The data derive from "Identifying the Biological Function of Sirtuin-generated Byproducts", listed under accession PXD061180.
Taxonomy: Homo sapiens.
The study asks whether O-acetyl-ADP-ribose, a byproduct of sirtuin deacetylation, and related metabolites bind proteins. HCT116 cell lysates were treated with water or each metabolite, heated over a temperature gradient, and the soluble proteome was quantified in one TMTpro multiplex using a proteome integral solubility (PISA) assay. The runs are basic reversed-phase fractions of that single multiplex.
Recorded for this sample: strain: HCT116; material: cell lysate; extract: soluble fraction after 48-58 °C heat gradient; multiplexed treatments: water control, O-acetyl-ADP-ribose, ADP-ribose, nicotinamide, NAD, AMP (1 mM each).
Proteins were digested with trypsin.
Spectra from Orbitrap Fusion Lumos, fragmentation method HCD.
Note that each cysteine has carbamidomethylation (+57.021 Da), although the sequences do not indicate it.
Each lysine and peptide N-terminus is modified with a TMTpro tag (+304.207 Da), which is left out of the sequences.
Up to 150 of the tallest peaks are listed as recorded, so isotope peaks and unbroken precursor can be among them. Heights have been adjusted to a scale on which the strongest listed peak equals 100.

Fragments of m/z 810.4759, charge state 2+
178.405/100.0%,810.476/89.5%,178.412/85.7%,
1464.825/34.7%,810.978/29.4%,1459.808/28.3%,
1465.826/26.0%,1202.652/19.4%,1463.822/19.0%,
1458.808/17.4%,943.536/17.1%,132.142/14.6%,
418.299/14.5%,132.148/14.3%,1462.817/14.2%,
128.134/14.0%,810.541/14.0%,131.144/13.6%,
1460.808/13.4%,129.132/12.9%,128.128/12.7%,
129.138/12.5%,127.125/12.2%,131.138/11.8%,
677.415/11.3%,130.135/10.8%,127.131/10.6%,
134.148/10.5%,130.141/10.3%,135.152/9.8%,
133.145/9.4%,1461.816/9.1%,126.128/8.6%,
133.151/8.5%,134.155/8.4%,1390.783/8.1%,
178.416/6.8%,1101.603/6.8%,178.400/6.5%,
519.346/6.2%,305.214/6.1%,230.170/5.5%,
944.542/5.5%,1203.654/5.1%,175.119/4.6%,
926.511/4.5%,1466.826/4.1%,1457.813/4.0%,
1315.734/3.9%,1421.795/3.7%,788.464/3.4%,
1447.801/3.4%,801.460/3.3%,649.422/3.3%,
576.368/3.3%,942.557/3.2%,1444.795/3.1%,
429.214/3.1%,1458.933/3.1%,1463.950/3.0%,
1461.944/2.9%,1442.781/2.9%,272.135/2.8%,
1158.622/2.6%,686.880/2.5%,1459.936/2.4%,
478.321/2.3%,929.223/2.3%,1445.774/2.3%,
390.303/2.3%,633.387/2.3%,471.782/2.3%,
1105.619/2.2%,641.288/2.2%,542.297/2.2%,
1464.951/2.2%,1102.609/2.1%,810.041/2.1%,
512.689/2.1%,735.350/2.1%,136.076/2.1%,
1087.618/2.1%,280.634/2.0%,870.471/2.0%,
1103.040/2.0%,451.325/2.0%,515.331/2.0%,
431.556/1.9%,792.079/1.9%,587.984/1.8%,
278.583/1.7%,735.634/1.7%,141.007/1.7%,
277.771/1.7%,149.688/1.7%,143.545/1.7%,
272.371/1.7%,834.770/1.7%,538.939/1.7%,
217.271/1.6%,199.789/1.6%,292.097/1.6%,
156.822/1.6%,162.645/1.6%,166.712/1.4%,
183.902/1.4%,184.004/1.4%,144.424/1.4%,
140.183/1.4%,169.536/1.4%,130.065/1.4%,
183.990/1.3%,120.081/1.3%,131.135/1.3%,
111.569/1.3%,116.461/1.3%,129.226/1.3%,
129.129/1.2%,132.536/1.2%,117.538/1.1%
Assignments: 175.119 is y1 +R; 515.331 is y4 +LIN; 943.536 is y8; 1101.603 is y10 +GT; 1202.652 is y11 +T; 418.299 is b1 +L; 519.346 is b2 +T; 576.368 is b3 +G; 677.415 is b4 +T; 942.557 is b7 +PPA; 1105.619 is b8 +Y; 272.135 is y2-NH3; 926.511 is y8-NH3; 542.297 is y10-H2O²⁺; 1087.618 is b8-H2O; 390.303 is a1; 649.422 is a4; 810.476 is prec²⁺; 136.076 is immonium Y; 305.214 is tag ion; 126.128 is tag reporter; 127.125 is tag reporter; 127.131 is tag reporter; 128.128 is tag reporter; 128.134 is tag reporter; 129.129 is tag reporter; 129.132 is tag reporter; 129.138 is tag reporter; 130.135 is tag reporter; 130.141 is tag reporter; 131.135 is tag reporter; 131.138 is tag reporter; 131.144 is tag reporter; 132.142 is tag reporter; 132.148 is tag reporter; 133.145 is tag reporter; 133.151 is tag reporter; 134.148 is tag reporter; 134.155 is tag reporter; 135.152 is tag reporter; 810.978 is prec²⁺ isotope; 944.542 is y8 isotope; 1102.609 is y10 isotope; 1203.654 is y11 isotope
Top candidate: LTGTPPAYLINR - very strong, 99%
Modified residues: only the fixed ones
Calculated monoisotopic mass: 1618.9367 Da
Error: +0.3 ppm
Intensity explained: 47%
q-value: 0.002
Protein: Isoform CSBP1 of Mitogen-activated protein kinase 14 (MAPK14, Q16539-2)
Position in protein: 238-249
Order not shown by the fragments: P5-A7, L9-N11